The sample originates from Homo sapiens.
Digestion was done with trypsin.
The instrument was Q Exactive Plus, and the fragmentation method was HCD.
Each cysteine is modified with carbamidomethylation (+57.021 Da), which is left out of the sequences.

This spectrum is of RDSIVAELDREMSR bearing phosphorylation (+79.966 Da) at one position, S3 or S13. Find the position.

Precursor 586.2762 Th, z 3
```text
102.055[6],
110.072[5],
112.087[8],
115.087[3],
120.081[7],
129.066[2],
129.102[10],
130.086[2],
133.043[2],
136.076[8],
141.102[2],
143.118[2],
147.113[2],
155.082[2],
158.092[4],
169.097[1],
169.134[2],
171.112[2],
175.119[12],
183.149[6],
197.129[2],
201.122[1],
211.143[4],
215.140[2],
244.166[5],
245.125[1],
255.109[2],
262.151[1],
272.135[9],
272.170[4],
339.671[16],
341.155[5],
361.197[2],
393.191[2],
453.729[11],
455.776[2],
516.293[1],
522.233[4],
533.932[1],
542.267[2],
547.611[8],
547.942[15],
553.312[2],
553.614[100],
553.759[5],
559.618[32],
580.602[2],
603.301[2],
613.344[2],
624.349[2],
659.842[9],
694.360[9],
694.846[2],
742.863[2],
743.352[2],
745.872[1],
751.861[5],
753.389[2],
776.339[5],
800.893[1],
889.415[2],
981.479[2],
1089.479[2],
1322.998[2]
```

The modification is located at S3, i.e. RDS(ph)IVAELDREMSR. The ion evidence from y5++ at 339.671, y7++ at 453.729 and y11++ at 659.842 matches a modified S3 and not a modification on S13.

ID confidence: 99%
Peaks accounted for:
m/z 175.119: y1
m/z 262.151: y2
m/z 393.191: y3
m/z 522.233: y4
m/z 339.671: y5++
m/z 453.729: y7++
m/z 603.301: y10++
m/z 659.842: y11++
m/z 272.135: b2
m/z 158.092: y1-NH3
m/z 245.125: y2-NH3
m/z 776.339: y6-NH3
m/z 889.415: y7-NH3
m/z 694.360: y12-H3PO4++
m/z 751.861: y13-H3PO4++
m/z 255.109: b2-NH3
m/z 341.155: b3-H3PO4
m/z 553.312: b5-H3PO4
m/z 624.349: b6-H3PO4
m/z 753.389: b7-H3PO4
m/z 742.863: b13-H3PO4++
m/z 553.614: prec-H3PO4+++
m/z 580.602: prec-NH3+++
m/z 143.118: int VA-CO
m/z 171.112: int VA
m/z 102.055: imm E
m/z 112.087: imm R-NH3